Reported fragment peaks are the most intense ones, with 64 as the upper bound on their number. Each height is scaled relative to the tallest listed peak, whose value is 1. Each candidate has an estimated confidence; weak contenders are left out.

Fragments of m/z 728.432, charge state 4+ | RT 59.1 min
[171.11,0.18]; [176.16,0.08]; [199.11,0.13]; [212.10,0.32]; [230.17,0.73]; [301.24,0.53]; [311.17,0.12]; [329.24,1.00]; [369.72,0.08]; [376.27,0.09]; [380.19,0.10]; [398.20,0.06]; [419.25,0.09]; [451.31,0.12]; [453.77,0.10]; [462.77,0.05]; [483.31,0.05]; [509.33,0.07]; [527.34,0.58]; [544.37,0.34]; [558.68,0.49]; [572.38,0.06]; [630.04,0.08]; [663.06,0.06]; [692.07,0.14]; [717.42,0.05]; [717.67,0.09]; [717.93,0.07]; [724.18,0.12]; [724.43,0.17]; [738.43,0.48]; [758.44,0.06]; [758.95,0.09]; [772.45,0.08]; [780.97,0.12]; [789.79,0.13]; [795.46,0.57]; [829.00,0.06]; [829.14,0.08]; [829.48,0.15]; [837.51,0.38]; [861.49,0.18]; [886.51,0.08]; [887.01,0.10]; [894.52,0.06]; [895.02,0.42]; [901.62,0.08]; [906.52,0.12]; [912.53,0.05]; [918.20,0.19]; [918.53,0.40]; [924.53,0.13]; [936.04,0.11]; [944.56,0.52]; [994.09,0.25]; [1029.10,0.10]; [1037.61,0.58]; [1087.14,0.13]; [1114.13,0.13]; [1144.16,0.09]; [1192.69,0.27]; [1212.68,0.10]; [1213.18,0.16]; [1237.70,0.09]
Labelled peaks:
ion	m/z
int(PT-CO)	171.11
int(PT)	199.11
int(PN)	212.10
cleaved tag	230.17
a1	301.24
int(PNV)	311.17
b1	329.24
y1	376.27
int(PNVS)	398.20
y4^2+	451.31
b3-H2O	509.33
b3	527.34
y3	544.37
y10^3+	558.68
y6^2+	572.38
y12^3+	630.04
y13^3+	663.06
y14^3+	692.07
prec-NH3^4+	724.18
prec-NH3^4+ M+1	724.43
b5	738.43
y9-NH3^2+	772.45
y9^2+	780.97
b17^3+	789.79
y17^3+	795.46
y10-NH3^2+	829.00
y18^3+	829.14
y18^3+ M+1	829.48
b6	837.51
y19^3+	861.49
y11-NH3^2+	886.51
y11-NH3^2+ M+1	887.01
y11^2+	895.02
y4	901.62
b7-H2O	906.52
b7	924.53
y12-NH3^2+	936.04
y12^2+	944.56
y13^2+	994.09
y14-NH3^2+	1029.10
y14^2+	1037.61
y15^2+	1087.14
y16^2+	1144.16
y17^2+	1192.69
b10	1237.70
Possible sequences:
  [TMT6plex]-VPTPNVSVVDLTC[Carbamidomethyl]RLEK[TMT6plex]PAK[TMT6plex] | near certain
Theoretical neutral mass: 2909.6981 Da | Share of listed intensity explained: 84% | Bond coverage: 15 of 19

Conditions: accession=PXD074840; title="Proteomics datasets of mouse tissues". Species: Mus musculus. Recorded for this sample: strain: C57BL/6N; sex: male and female mixed in TMT set. Peptides were generated by digestion with trypsin. Peptides were fragmented with HCD and the spectra were recorded on Orbitrap Exploris 240.